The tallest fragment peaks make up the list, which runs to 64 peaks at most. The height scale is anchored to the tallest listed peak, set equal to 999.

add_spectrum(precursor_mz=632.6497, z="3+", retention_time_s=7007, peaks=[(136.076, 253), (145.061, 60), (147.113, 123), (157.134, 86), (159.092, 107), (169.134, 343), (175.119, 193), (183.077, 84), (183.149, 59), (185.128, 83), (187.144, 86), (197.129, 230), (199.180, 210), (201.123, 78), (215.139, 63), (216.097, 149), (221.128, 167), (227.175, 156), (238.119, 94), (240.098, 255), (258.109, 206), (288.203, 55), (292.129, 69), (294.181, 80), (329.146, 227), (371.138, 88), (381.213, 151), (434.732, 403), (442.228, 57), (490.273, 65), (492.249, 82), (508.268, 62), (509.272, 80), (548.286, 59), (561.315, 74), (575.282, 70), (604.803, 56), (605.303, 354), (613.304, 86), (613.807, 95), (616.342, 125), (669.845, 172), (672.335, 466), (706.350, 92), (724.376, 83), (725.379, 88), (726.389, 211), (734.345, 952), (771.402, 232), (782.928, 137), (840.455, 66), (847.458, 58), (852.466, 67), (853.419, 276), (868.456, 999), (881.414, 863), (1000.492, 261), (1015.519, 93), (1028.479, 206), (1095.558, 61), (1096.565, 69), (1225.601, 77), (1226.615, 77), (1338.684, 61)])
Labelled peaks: 147.113 [y1]; 294.181 [y2]; 381.213 [y3]; 509.272 [y4]; 672.335 [y5]; 771.402 [y6]; 868.456 [y7]; 434.732 [y7++]; 1015.519 [y8]; 508.268 [y8++]; 490.273 [b4]; 605.303 [b5]; 734.345 [b6]; 881.414 [b7]; 1028.479 [b8]; 492.249 [y4-NH3]; 706.350 [a6]; 853.419 [a7]; 1000.492 [a8]; 169.134 [PV-CO internal]; 197.129 [PV internal]; 216.097 [QS internal]; 292.129 [YQ internal]; 575.282 [PVYQS internal]; 136.076 [imm Y]
Best candidate: RVSFDEFFPVYQSFK [confident, 99%]
Modified residues: none | Elemental formula: C92H126N20O24 | Calculated mass: 1894.9254 Da | Precursor error: +1.0 ppm | Organism: Nematostella vectensis | Residues the ladder does not order: R1-F4

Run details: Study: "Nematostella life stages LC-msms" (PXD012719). The sample was prepared from Nematostella vectensis. The proteins were cleaved with trypsin. Fragmentation: HCD; instrument: Q Exactive.